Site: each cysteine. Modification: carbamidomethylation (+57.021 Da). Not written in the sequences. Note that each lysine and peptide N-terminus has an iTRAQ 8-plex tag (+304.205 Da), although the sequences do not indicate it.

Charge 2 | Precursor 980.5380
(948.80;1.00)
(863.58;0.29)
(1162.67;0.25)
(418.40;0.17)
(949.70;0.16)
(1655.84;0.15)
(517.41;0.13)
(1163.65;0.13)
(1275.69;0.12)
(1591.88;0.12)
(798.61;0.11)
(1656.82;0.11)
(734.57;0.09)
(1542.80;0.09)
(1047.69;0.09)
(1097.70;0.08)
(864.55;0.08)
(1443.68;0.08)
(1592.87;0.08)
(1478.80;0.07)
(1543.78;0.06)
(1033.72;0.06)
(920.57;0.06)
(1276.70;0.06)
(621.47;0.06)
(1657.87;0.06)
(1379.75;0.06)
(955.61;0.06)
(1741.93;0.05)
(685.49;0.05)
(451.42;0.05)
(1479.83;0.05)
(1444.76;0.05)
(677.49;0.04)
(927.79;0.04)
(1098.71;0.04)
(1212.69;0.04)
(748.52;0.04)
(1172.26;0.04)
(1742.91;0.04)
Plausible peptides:
1. LVCADIADISM(+15.99)K	confident
Modifications: oxidation on M11
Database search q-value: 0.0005
Labelled peaks: y1 (451.42), y3 (685.49), y4 (798.61), y7 (1097.70), y8 (1212.69), y10 (1443.68), y11 (1542.80), b1 (418.40), b2 (517.41), b3 (677.49), b4 (748.52), b5 (863.58), b7 (1047.69), b8 (1162.67), b9 (1275.69), b5 M+1 (864.55), y7 M+1 (1098.71), b8 M+1 (1163.65), b9 M+1 (1276.70), y10 M+1 (1444.76), y11 M+1 (1543.78)

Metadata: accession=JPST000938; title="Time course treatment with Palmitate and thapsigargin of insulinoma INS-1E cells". The sample was taken from Rattus rattus. The sample: material: INS-1E insulinoma cells; strain: INS-1E. Cleaved with trypsin. Instrument: LTQ Orbitrap Velos (fragmentation by CID). Fragment m/z values are accurate only to about 0.5.